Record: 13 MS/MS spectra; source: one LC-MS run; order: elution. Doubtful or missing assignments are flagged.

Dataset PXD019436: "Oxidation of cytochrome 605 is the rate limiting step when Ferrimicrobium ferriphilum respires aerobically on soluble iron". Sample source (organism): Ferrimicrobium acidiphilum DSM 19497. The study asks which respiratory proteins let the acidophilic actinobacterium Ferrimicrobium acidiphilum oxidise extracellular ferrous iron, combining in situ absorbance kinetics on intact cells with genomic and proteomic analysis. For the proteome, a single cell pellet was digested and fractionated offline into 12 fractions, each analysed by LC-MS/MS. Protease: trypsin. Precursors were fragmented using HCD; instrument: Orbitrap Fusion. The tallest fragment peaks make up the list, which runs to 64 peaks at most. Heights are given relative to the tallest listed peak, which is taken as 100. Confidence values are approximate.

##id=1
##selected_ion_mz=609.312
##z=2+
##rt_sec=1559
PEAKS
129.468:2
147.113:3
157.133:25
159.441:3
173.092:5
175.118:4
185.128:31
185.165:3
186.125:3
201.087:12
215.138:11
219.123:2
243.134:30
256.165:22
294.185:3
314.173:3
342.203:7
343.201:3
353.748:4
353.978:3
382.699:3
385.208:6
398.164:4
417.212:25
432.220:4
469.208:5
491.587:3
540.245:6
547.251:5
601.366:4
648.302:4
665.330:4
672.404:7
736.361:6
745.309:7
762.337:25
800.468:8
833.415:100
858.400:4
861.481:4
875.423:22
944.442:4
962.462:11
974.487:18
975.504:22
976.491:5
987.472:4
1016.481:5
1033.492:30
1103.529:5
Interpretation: ALAEPANDAAFK (99%)
Theoretical neutral mass: 1216.6088 Da
Matched intensity: 55%
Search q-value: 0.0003
Protein match: Hyaluronan synthase (hyaD1, A0A0D8FVD0)
Position in protein: 361-372
Neutral mass: 1216.609 Da
Peak annotations:
- 147.113: y1
- 157.133: a2
- 173.092: int(AE-CO)
- 185.128: b2
- 201.087: int(AE)
- 256.165: b3
- 294.185: y2
- 314.173: int(LAE)
- 385.208: b4
- 398.164: int(PAND)
- 417.212: y8++
- 648.302: y6-NH3
- 665.330: y6
- 736.361: y7
- 833.415: y8
- 944.442: y9-H2O
- 962.462: y9
- 1033.492: y10

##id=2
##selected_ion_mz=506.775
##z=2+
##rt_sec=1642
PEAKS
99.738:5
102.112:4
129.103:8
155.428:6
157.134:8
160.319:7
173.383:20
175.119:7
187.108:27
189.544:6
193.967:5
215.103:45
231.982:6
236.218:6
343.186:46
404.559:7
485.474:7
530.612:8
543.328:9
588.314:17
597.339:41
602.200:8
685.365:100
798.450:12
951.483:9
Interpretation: DVLPGEAGVR (90%)
Theoretical neutral mass: 1011.5349 Da
Matched intensity: 60%
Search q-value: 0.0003
Protein match: Histidine--tRNA ligase (hisS, A0A0D8FTV4)
Position in protein: 12-21
Neutral mass: 1011.535 Da
Peak annotations:
- 175.119: y1
- 187.108: a2
- 215.103: b2
- 343.186: y7++
- 588.314: y6
- 685.365: y7
- 798.450: y8

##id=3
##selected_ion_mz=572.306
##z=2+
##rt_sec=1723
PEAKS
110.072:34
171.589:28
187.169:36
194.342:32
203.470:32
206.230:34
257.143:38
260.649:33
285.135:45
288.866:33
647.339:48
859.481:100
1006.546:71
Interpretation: HFLSLYHAR (90%)
Theoretical neutral mass: 1142.5985 Da
Matched intensity: 51%
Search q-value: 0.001
Protein match: Thiol:disulfide interchange protein CycY (cycY, A0A0D8FTV3)
Position in protein: 120-128
Neutral mass: 1142.597 Da
Peak annotations:
- 110.072: imm. H
- 257.143: a2
- 285.135: b2
- 859.481: y7
- 1006.546: y8

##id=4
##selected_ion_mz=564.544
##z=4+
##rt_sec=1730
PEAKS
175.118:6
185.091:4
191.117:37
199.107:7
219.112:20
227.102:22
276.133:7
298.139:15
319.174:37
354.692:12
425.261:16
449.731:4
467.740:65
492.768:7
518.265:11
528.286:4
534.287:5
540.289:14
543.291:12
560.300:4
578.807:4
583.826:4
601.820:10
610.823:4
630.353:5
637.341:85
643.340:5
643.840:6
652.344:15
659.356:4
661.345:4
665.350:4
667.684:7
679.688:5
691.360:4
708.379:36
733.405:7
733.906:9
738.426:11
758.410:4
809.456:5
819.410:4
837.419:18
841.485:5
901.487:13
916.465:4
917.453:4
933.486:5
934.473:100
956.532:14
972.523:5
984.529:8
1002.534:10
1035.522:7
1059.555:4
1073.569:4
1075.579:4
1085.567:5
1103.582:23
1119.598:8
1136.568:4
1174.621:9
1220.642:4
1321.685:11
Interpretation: FAGLNRPSIYTTPEAPDLHR (99%)
Theoretical neutral mass: 2254.1495 Da
Matched intensity: 75%
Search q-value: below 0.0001
Protein match: UDP-N-acetylmuramyl-tripeptide synthetase (murE1, A0A0D8FYN7)
Position in protein: 161-180
Neutral mass: 2254.147 Da
Peak annotations:
- 175.118: y1
- 185.091: int(PS)
- 191.117: a2
- 199.107: int(TP)
- 219.112: b2
- 227.102: int(PE)
- 276.133: b3
- 298.139: int(PEA)
- 319.174: y5++
- 354.692: y6++
- 425.261: y3
- 467.740: y8++
- 518.265: y9++
- 540.289: y4
- 560.300: b10++
- 601.820: b11-H2O++
- 610.823: b11++
- 637.341: y5
- 652.344: b12-H2O++
- 659.356: b6
- 661.345: b12++
- 679.688: y18+++
- 708.379: y6
- 819.410: y7-H2O
- 837.419: y7
- 916.465: y8-H2O
- 917.453: y8-NH3
- 934.473: y8
- 956.532: b9
- 1035.522: y9
- 1119.598: b10
- 1136.568: y10
- 1220.642: b11
- 1321.685: b12

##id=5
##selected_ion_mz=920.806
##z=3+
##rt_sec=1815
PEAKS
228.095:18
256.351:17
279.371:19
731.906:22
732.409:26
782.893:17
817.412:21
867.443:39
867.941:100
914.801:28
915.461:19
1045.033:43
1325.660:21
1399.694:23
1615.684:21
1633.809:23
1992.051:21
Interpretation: GQVVC[+57.0215]KPGSITPHTEFEANVYVLSK (60%)
Neutral mass: 2759.396 Da
Peak annotations:
- 817.412: y14++
- 867.941: y15++
- 914.801: p-H2O+++
- 915.461: y16-H2O++
- 1045.033: y19++
- 1399.694: y12
- 1633.809: y14

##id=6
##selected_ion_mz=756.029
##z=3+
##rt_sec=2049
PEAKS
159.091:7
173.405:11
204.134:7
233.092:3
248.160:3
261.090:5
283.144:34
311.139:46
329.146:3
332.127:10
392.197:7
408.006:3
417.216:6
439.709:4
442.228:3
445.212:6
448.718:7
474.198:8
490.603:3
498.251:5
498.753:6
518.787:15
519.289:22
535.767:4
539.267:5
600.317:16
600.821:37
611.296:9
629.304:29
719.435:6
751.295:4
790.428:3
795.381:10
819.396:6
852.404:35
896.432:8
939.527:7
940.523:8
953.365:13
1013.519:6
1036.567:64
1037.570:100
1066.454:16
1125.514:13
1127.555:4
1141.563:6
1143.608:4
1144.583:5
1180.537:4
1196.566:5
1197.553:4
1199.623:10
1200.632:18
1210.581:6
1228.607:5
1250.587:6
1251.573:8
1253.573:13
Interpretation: HGYATVPTSVGASWGGQAFGMGK (90%)
Theoretical neutral mass: 2265.0637 Da
Matched intensity: 26%
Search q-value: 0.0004
Protein match: Multiple sugar-binding protein (msmE, A0A0D8FU92)
Position in protein: 210-232
Neutral mass: 2265.065 Da
Peak annotations:
- 159.091: imm. W
- 204.134: y2
- 392.197: y4
- 442.228: int(PTSVG)
- 448.718: b9-H2O++
- 498.251: b10-H2O++
- 498.753: b10-H2O++ M+1
- 535.767: b11++
- 539.267: y5
- 611.296: b6-H2O
- 629.304: b6
- 795.381: y8
- 819.396: y17++
- 852.404: y9
- 896.432: b9-H2O
- 1125.514: y11
- 1141.563: b12
- 1210.581: b13-H2O
- 1228.607: b13
- 1253.573: y13

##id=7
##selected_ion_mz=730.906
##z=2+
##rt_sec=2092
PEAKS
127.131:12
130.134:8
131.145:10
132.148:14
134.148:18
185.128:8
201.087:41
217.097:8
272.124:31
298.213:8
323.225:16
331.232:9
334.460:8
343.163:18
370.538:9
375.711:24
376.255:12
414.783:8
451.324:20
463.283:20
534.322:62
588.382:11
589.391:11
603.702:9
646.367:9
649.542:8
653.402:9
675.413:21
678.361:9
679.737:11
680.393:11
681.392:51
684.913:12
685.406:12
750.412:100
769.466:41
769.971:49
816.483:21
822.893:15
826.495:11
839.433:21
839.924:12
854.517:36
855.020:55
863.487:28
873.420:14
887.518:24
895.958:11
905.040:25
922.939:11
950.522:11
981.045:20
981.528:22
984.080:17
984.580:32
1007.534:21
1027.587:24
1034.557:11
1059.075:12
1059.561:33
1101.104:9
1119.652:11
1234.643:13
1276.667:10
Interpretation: AILEM[+15.9949]AGITDVLAK (90%)
Theoretical neutral mass: 1459.7956 Da
Matched intensity: 8%
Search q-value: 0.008
Protein match: Small ribosomal subunit protein uS5 (rpsE, A0A0D8FXP4)
Position in protein: 108-121
Neutral mass: 1459.797 Da
Peak annotations:
- 185.128: b2
- 298.213: b3
- 331.232: y3
- 646.367: y6
- 816.483: y8
- 887.518: y9
- 1034.557: y10
- 1276.667: y12

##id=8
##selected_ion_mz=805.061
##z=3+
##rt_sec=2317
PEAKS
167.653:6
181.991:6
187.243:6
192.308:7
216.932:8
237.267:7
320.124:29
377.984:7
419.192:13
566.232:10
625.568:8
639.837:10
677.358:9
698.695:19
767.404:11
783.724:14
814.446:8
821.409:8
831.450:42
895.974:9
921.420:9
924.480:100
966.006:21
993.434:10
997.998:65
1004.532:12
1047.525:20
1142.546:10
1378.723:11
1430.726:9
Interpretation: DGFVM[+15.9949]GEGAGVVVLEDYDKAVAR (90%)
Theoretical neutral mass: 2412.1631 Da
Matched intensity: 68%
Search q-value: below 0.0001
Protein match: 3-oxoacyl-[acyl-carrier-protein] synthase 2 (fabF2, A0A0D8FRM2)
Position in protein: 216-238
Neutral mass: 2412.161 Da
Peak annotations:
- 320.124: b3
- 419.192: b4
- 566.232: b5
- 639.837: y11++
- 698.695: y20+++
- 767.404: y14++
- 783.724: p-CH4SO+++
- 831.450: y16++
- 895.974: y17++
- 924.480: y18++
- 997.998: y19++
- 1047.525: y20++

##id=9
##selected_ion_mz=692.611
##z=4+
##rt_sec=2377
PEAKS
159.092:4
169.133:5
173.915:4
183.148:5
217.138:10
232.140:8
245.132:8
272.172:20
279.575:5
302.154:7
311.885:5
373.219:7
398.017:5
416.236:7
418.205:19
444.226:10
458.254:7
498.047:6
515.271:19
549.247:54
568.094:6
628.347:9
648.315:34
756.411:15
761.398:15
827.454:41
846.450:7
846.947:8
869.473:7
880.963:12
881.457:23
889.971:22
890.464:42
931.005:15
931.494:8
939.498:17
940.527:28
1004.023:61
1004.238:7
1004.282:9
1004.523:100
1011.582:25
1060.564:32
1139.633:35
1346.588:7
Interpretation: TTLLHAIC[+57.0215]GLVRPDSGSVELVMADGR (90%)
Theoretical neutral mass: 2766.4157 Da
Matched intensity: 51%
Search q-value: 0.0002
Protein match: Sulfate/thiosulfate import ATP-binding protein CysA (cysA1, A0A0D8FWU0)
Position in protein: 46-71
Neutral mass: 2766.415 Da
Peak annotations:
- 232.140: y2
- 418.205: y4
- 549.247: y5
- 648.315: y6
- 761.398: y7
- 846.450: b16++
- 846.947: b16++ M+1
- 880.963: b17-H2O++
- 881.457: b17-NH3++
- 889.971: b17++
- 939.498: b18++
- 1004.023: b19++
- 1004.523: b19++ M+1
- 1060.564: b20++
Another precursor seems to contribute: IMGAAIAQLGWPR (2+), giving b2 245.132, y2 272.172, b3 302.154, b5 444.226, y3 458.254, y4 515.271, b7 628.347, b8 756.411, y7 827.454, y9 1011.582, y11 1139.633

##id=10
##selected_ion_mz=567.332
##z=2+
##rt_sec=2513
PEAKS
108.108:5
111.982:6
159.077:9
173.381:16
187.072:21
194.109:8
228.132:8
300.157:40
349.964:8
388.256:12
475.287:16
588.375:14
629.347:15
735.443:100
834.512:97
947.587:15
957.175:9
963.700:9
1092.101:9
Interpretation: DAIVFLSGALK (99%)
Theoretical neutral mass: 1132.6492 Da
Matched intensity: 78%
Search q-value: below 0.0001
Protein match: Fumarate hydratase class II (fumC, A0A0D8FX52)
Position in protein: 267-277
Neutral mass: 1132.649 Da
Peak annotations:
- 159.077: a2
- 187.072: b2
- 300.157: b3
- 388.256: y4
- 475.287: y5
- 588.375: y6
- 735.443: y7
- 834.512: y8
- 947.587: y9

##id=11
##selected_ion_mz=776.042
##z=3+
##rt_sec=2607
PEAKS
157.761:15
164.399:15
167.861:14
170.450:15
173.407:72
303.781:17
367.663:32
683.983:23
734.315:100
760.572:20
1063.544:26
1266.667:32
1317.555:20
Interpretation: AAGLPIVMGLEVDYYPEAM[+15.9949]DR (60%)
Neutral mass: 2325.104 Da
Peak annotations:
- 367.663: y6++
- 734.315: y6
- 1266.667: b13

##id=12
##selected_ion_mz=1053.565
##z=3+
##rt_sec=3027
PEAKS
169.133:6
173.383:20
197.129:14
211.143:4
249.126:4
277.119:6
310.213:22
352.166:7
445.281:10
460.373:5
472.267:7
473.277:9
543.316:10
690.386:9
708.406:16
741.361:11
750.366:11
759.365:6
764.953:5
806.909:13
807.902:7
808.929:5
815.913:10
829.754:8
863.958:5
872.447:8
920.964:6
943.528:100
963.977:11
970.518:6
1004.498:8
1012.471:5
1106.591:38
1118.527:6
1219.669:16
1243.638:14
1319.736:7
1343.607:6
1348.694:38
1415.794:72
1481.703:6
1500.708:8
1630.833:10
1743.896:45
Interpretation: EFLSYVQHPELSSLLPVLYPGVFPDLAK (90%)
Theoretical neutral mass: 3157.6740 Da
Matched intensity: 79%
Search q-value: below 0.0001
Protein match: DUF4331 domain-containing protein (FEAC_10440, A0A0D8FVY5)
Position in protein: 298-325
Neutral mass: 3157.673 Da
Peak annotations:
- 169.133: int(PV-CO)
- 197.129: int(PV)
- 211.143: int(LP)
- 249.126: a2
- 277.119: b2
- 310.213: int(LPV)
- 472.267: y9++
- 473.277: int(PVLY)
- 543.316: y5
- 690.386: y6
- 708.406: y13++
- 750.366: b13-H2O++
- 759.365: b13++
- 764.953: y14++
- 806.909: b14-H2O++
- 815.913: b14++
- 872.447: b15++
- 920.964: b16++
- 943.528: y9
- 970.518: b17++
- 1004.498: b8
- 1106.591: y10
- 1219.669: y11
- 1348.694: b24-NH3++
- 1415.794: y13
- 1500.708: b13-NH3
- 1630.833: b14
- 1743.896: b15

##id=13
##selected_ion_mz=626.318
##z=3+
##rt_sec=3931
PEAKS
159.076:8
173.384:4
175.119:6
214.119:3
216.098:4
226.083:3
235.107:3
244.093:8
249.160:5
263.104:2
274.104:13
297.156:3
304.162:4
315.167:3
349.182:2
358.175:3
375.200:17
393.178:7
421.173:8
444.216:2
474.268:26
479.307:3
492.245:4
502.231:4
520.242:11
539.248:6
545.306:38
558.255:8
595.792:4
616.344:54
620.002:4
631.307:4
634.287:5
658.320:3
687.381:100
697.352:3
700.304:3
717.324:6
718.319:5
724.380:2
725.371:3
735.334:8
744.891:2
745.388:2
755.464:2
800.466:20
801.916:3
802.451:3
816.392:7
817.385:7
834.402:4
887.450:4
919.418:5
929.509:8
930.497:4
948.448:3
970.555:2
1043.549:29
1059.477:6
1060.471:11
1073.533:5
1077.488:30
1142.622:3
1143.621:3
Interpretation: SADFVNTVNEIAAAVAER (99%)
Theoretical neutral mass: 1875.9327 Da
Matched intensity: 83%
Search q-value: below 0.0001
Protein match: Elongation factor Ts (tsf, A0A0D8FVW0)
Position in protein: 87-104
Neutral mass: 1875.932 Da
Peak annotations:
- 159.076: b2
- 175.119: y1
- 214.119: int(VN)
- 216.098: int(NT)
- 226.083: int(NE-H2O)
- 235.107: int(DF-CO)
- 244.093: int(NE)
- 263.104: int(DF)
- 274.104: b3
- 297.156: int(VNT-H2O)
- 304.162: y2
- 315.167: int(VNT)
- 358.175: y3-NH3
- 375.200: y3
- 393.178: a4
- 421.173: b4
- 474.268: y4
- 492.245: a5
- 502.231: b5-H2O
- 520.242: b5
- 545.306: y5
- 616.344: y6
- 634.287: b6
- 687.381: y7
- 717.324: b7-H2O
- 735.334: b7
- 800.466: y8
- 816.392: b8-H2O
- 834.402: b8
- 929.509: y9
- 948.448: b9
- 1043.549: y10
- 1059.477: b10-H2O
- 1060.471: b10-NH3
- 1077.488: b10
- 1142.622: y11
- 1143.621: y11 M+1